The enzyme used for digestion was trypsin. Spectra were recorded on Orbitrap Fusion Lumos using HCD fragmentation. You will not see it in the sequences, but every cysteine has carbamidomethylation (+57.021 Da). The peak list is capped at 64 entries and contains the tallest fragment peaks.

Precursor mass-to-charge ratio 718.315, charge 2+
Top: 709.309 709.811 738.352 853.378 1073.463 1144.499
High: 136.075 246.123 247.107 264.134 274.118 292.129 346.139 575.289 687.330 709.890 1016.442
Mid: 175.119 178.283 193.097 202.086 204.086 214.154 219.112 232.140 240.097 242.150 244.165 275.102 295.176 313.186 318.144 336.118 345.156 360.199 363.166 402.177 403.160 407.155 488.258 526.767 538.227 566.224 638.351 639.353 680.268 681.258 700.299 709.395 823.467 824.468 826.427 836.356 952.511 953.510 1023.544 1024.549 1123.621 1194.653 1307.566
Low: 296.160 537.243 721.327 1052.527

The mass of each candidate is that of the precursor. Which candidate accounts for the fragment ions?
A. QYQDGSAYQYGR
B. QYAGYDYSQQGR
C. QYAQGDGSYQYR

B, i.e. QYAGYDYSQQGR. b and y ions with a match: 6 for A, 13 for B and 7 for C.

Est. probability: 0.99
Peaks accounted for:
* 136.075 = immonium Y
* 175.119 = y1
* 232.140 = y2
* 264.134 = a2
* 274.118 = b2-H2O
* 275.102 = b2-NH3
* 292.129 = b2
* 336.118 = int GYD
* 345.156 = b3-H2O
* 346.139 = b3-NH3
* 360.199 = y3
* 363.166 = b3
* 402.177 = b4-H2O
* 403.160 = b4-NH3
* 407.155 = int AGYD
* 488.258 = y4
* 566.224 = b5-NH3
* 575.289 = y5
* 680.268 = b6-H2O
* 709.309 = precursor-H2O++
* 709.811 = precursor-H2O++ 13C
* 721.327 = y6-NH3
* 738.352 = y6
* 836.356 = y7-NH3
* 853.378 = y7
* 1016.442 = y8
* 1073.463 = y9
* 1144.499 = y10
* 1307.566 = y11